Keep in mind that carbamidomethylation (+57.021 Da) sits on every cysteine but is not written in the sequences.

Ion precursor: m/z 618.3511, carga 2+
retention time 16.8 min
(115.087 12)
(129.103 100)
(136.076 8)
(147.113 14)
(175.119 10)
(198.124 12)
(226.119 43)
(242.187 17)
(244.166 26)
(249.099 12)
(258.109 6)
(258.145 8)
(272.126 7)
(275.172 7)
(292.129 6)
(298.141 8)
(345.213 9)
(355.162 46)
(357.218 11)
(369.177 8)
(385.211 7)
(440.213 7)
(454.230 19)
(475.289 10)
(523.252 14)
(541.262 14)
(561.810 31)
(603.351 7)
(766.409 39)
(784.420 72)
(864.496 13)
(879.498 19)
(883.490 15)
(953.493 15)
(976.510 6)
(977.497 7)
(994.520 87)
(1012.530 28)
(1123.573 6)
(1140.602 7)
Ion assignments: y1-H2O (129.103) | Imm-Y (136.076) | y1 (147.113) | b2 (242.187) | y2-NH3 (258.145) | y2 (275.172) | b3 (357.218) | y4 (475.289) | y9++ (561.810) | y5 (603.351) | y6 (766.409) | y7 (879.498) | y8-H2O (976.510) | y8-NH3 (977.497) | y8 (994.520)
Match: LKDIYQSLQK
Match confidence: 99%
Modifications: none; Elemental formula: C56H94N14O17; Theoretical neutral mass: 1234.6921 Da; Bonds covered: 8 of 9; Protein's organism: Vibrio cholerae; Neutral mass: 1234.688 Da; Order not shown by the fragments: S7-L8

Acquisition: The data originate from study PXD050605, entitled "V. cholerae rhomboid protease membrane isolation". Material from Vibrio cholerae O1 biovar El Tor str. N16961 was analysed. Sample details: strain: N16961; material: membrane fraction; fraction: gel band 10. Protease: trypsin. Instrument = Orbitrap Fusion Lumos.